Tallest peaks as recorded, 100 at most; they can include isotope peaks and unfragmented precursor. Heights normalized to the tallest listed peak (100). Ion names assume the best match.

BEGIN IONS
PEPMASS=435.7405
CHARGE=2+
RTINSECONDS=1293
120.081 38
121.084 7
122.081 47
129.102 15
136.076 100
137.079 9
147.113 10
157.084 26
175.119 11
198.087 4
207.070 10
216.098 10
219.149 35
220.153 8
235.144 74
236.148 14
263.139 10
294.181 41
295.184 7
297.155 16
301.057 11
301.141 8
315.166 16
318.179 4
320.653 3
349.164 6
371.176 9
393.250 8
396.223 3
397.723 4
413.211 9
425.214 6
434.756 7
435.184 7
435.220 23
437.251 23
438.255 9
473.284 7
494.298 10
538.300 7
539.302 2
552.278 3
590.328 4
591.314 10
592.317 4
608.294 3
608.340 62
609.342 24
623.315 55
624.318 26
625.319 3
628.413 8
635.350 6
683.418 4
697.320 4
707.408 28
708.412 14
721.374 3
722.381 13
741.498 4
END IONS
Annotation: [(120.081, "imm. F"), (121.084, "imm. F isotope"), (129.102, "y1-H2O"), (136.076, "imm. Y"), (137.079, "imm. Y isotope"), (147.113, "y1"), (198.087, "internal-NT-H2O"), (216.098, "internal-NT"), (235.144, "a2"), (236.148, "a2 isotope"), (263.139, "b2"), (294.181, "y2"), (295.184, "y2 isotope"), (297.155, "internal-VNT-H2O"), (315.166, "internal-VNT"), (393.250, "y3"), (494.298, "y4"), (590.328, "y5-H2O"), (591.314, "y5-NH3"), (592.317, "y5-NH3 isotope"), (608.340, "y5"), (609.342, "y5 isotope"), (707.408, "y6"), (708.412, "y6 isotope")]
Best candidate: YVNTVFK
Estimated confidence: 99%
Modified residues: none
Chemical formula: C42H63N9O11
Monoisotopic mass: 869.4647 Da
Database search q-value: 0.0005
Neutral mass: 869.466 Da
Order taken from the database: none

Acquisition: Species: Spironucleus salmonicida. The digestion used trypsin. The mass spectrometer was Orbitrap Fusion Lumos.